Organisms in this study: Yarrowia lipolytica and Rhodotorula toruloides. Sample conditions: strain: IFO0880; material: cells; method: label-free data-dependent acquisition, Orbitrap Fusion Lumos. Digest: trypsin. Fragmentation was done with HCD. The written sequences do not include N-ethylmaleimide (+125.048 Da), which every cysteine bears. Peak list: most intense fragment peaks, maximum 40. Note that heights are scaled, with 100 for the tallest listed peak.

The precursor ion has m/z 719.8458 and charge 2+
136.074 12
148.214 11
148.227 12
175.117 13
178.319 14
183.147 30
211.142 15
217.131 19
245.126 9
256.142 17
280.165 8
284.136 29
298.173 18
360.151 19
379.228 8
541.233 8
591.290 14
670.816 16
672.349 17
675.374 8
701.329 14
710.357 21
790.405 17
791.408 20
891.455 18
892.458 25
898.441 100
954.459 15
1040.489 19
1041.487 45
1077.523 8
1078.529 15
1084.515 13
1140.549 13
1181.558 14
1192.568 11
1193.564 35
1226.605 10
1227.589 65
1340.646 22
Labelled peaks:
672.349	y6
898.441	y8
1084.515	y9
1181.558	y10
591.290	y10^2
541.233	b5
Proposed sequence: ADAPWPEPAEDLK
Conf.: 90%
Other candidates: -
PTMs: none
Molecular formula: C65H95N15O22
Calculated mass: 1437.6776 Da
Matched intensity: 21%
Cleavages seen: 4 of 12
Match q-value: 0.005